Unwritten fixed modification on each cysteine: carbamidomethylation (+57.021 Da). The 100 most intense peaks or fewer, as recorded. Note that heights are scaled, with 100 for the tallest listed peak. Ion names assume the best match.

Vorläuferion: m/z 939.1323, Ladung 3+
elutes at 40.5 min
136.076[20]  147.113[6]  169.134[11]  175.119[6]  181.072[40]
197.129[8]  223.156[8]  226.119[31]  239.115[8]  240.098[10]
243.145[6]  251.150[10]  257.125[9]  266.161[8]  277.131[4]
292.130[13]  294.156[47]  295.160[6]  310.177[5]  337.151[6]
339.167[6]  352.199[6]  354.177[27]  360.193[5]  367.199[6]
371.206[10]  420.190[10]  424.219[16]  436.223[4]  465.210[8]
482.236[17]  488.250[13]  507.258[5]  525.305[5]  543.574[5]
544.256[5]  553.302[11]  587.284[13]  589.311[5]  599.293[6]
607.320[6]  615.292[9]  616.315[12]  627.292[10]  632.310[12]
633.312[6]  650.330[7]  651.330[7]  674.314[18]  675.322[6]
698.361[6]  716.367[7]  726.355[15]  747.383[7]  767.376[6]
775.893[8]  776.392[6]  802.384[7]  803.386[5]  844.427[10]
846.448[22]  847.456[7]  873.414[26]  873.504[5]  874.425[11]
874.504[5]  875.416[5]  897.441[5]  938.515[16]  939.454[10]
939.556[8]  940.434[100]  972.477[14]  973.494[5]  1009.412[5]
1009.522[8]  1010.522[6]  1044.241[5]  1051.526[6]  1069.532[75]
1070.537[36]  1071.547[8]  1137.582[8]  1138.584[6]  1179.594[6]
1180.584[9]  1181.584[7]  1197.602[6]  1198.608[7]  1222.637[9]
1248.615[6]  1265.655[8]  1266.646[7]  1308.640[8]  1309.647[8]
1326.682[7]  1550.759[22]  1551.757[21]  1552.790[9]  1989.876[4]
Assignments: y(10) 1069.532 | b(2) 294.156 | b(1) 181.072 | y(10) 13C 1070.537 | internal-QP 226.119 | internal-QQP 354.177 | y(8) 873.414 | y(14) 1550.759 | b(8) 846.448 | y(14) 13C 1551.757 | imm. Y 136.076 | y(6) 674.314 | internal-QQPQ 482.236 | y(4) 424.219 | y(9) 972.477 | y(5) 587.284 | internal-PVYQ 488.250 | internal-YQ 292.130 | b(6)-H2O 632.310 | internal-PVYQQ 616.315 | internal-PTSAPV 553.302 | internal-PV-CO 169.134 | internal-YQQ 420.190 | y(11)-NH3 1180.584 | internal-QQ 257.125 | internal-PV 197.129 | y(14)^2 775.893 | b(11) 1265.655 | a(2) 266.161 | y(12)-NH3 1308.640 | b(9) 1009.522 | b(10) 1137.582 | y(10) 13C2 1071.547 | y(12)-NH3 13C 1309.647 | y(11) 13C 1198.608 | y(7) 802.384 | y(11)-NH3 13C 1181.584 | b(6) 650.330 | b(7) 747.383 | b(8) 13C 847.456 | y(1) 147.113 | y(14)-NH3^2 767.376 | y(6) 13C 675.322 | y(10)-H2O 1051.526 | y(11)-H2O 1179.594 | b(2) 13C 295.160 | b(9) 13C 1010.522 | y(14)^2 13C 776.392 | b(6)-H2O 13C 633.312 | b(11)-NH3 1248.615 | y(11) 1197.602 | y(3) 367.199 | y(11)^2 599.293 | b(10) 13C 1138.584 | internal-PVY 360.193 | y(2) 310.177 | y(7) 13C 803.386
Possible peptides: {"[Carbamyl]-HIPTSAPVYQQPQQQPVAQSYGGYK": "almost certain, 99%"}
Precursor error: +0.9 ppm | Explained intensity: 65% | Cleavages seen: 19 of 24 | Protein: LIM and SH3 domain protein 1 (LASP1, Q14847) | Species: Homo sapiens | Stretches of unproven order: P3-A6, P12-Q14

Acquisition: The sample analysed here came from Homo sapiens. Experimental condition: clinical group: histologically normal; time: adult; material: monocytes; extract: basic reversed-phase peptide fractionation; method: basic reversed-phase fractionation, LTQ Orbitrap Elite; fraction: 09. The fragmentation method was HCD.